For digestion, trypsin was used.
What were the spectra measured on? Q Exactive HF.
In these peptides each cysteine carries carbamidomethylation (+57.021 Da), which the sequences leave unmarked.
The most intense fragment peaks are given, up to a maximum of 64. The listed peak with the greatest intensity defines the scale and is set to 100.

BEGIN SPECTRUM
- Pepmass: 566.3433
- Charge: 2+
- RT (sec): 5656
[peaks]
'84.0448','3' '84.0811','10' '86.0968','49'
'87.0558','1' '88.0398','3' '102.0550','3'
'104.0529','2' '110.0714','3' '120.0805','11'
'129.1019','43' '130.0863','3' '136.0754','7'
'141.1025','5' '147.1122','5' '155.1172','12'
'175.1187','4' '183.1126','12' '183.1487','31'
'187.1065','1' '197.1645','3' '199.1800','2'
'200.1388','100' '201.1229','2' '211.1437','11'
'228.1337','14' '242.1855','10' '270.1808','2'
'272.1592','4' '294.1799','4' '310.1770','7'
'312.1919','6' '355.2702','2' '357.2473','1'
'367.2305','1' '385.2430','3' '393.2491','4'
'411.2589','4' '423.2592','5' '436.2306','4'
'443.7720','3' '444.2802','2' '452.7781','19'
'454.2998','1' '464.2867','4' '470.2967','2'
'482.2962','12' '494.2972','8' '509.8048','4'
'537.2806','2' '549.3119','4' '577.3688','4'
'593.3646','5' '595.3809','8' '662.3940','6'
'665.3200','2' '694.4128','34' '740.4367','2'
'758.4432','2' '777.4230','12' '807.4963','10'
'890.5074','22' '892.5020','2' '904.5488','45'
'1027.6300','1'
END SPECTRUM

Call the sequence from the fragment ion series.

Given a precursor m/z of 566.3433 and a charge of 2+, the neutral mass equals 1130.672 Da.

y ions in order from the C-terminus, measured from water plus a proton (19.018):
y1 147.1122: +128.0944 = K
y2 310.1770: +163.0648 = Y
y3 423.2592: +113.0822 = L/I
y4 494.2972: +71.0380 = A
y5 593.3646: +99.0674 = V
y6 694.4128: +101.0482 = T
y7 807.4963: +113.0835 = L/I
y8 904.5488: +97.0525 = P
Going from the last y ion to the whole peptide (MH+): 227.13 = a mass that would fit A + R, or L/I + N, or Q + V

Putting the steps together: (227.13 Da)PLTVALYK. This is not a full sequence. L is written for L/I.

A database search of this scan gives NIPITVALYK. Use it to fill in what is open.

227.13: NI, 227.127 by calculation
Whole peptide: calculated 1130.670 Da, measured 1130.672.

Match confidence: confident
Peaks accounted for: 200.1388 a2; 86.0968 imm(L/I); 904.5488 y8; 129.1019 y1-18; 694.4128 y6; 183.1487 IP-28 internal; 452.7781 y8^2; 228.1337 b2; 482.2962 PITVA internal; 183.1126 TV-18 internal; 211.1437 IP internal; 84.0811 imm(K-17); 807.4963 y7; 494.2972 y4; 595.3809 PITVAL internal; 310.1770 y2; 136.0754 imm(Y); 312.1919 PIT internal; 593.3646 y5; 147.1122 y1; 423.2592 y3; 411.2589 PITV internal; 272.1592 TVA internal; 294.1799 PIT-18 internal; 443.7720 y8-18^2; 130.0863 y1-17; 385.2430 ITVA internal; 201.1229 TV internal; 87.0558 a1